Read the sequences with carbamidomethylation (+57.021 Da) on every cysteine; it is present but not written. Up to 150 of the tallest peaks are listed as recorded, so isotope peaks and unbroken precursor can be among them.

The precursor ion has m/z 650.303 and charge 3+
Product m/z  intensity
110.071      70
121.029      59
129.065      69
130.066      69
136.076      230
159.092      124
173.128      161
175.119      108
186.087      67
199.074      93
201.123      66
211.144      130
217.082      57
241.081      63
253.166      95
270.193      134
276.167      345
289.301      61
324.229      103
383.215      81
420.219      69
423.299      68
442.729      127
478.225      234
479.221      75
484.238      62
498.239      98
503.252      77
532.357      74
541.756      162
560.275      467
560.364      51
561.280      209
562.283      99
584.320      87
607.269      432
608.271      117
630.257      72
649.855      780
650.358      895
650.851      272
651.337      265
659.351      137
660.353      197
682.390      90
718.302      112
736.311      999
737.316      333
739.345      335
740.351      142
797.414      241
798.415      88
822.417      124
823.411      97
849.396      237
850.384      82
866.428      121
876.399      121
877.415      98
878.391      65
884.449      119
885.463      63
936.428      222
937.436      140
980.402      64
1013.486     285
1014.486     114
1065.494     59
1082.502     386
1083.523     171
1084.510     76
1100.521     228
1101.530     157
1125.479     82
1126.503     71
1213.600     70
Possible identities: {"LRPISDDSESIEESDTR": "90%"}
Mods: none; Elemental formula: C78H129N23O35; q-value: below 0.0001; Residues the ladder does not order: L1-R2, P3-D6, S14-D15
Peak assignments:
173.128 internal-IS-CO
175.119 y1
199.074 internal-SE-H2O
201.123 internal-IS
211.144 internal-PI
217.082 internal-SE
253.166 b2-NH3
270.193 b2
276.167 y2
442.729 b8^2
478.225 y4
498.239 b9-H2O^2
541.756 b10-H2O^2
607.269 y5
608.271 y5 iso1
682.390 b6
718.302 y6-H2O
736.311 y6
737.316 y6 iso1
797.414 b7
798.415 b7 iso1
849.396 y7
884.449 b8
936.428 y8
937.436 y8 iso1
1013.486 b9
1014.486 b9 iso1
1082.502 b10-H2O
1100.521 b10
1101.530 b10 iso1
1213.600 b11

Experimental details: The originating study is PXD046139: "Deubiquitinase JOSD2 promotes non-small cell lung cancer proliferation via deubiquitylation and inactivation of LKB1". The material is from Homo sapiens. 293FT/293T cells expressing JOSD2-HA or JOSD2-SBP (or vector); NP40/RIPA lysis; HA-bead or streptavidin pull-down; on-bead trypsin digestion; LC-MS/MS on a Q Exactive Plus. Recorded for this sample: material: cell lysate affinity pull-down. The digest was prepared with trypsin. For these measurements the instrument was Q Exactive Plus and fragmentation was done by HCD.